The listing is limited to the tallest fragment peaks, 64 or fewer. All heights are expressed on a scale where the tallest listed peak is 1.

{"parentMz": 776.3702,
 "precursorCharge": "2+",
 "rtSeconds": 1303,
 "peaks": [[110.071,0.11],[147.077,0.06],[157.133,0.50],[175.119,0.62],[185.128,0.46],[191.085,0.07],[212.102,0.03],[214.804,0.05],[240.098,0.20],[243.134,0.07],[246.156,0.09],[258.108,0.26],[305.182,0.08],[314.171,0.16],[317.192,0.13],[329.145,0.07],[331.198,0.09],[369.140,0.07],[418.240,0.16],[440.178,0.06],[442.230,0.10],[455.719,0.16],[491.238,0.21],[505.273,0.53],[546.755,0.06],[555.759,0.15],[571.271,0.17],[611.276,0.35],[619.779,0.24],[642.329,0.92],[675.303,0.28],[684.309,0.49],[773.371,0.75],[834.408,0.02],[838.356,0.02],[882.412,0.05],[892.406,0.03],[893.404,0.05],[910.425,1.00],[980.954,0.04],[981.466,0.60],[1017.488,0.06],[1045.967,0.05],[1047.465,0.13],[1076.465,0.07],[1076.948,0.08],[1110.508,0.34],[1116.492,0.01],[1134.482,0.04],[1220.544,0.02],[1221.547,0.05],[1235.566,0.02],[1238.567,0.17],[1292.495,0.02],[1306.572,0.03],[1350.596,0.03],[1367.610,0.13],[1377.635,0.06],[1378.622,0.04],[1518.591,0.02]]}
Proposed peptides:
1) ALEQEAHMHSTAAR, 99%
Formula: C63H102N22O22S
Calculated mass: 1550.7260 Da
Bonds covered: 12 of 13
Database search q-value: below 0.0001
Species: Mus musculus
Neutral mass: 1550.726 Da
Annotated peaks:
110.071: imm(H)
157.133: a2
175.119: y1
185.128: b2
240.098: internal EQ-H2O
243.134: internal LE
246.156: y2
258.108: internal EQ
314.171: b3
317.192: y3
329.145: internal QEA
418.240: y4
442.230: b4
455.719: y8(2+)
491.238: y9(2+)
505.273: y5
546.755: y10-H2O(2+)
555.759: y10(2+)
571.271: b5
611.276: y11-NH3(2+)
642.329: y6
675.303: y12-H2O(2+)
684.309: y12(2+)
773.371: y7
893.404: y8-NH3
981.466: y9
1047.465: b9
1110.508: y10
1116.492: b10-H2O
1221.547: y11-NH3
1238.567: y11
1306.572: b12
1350.596: y12-NH3
1367.610: y12

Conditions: Sample source (organism): Mus musculus. Sample details: material: nuclear extract; extract: GFP-trap immunoprecipitate. The protease here was trypsin. Fragmentation: HCD; instrument: Q Exactive HF-X.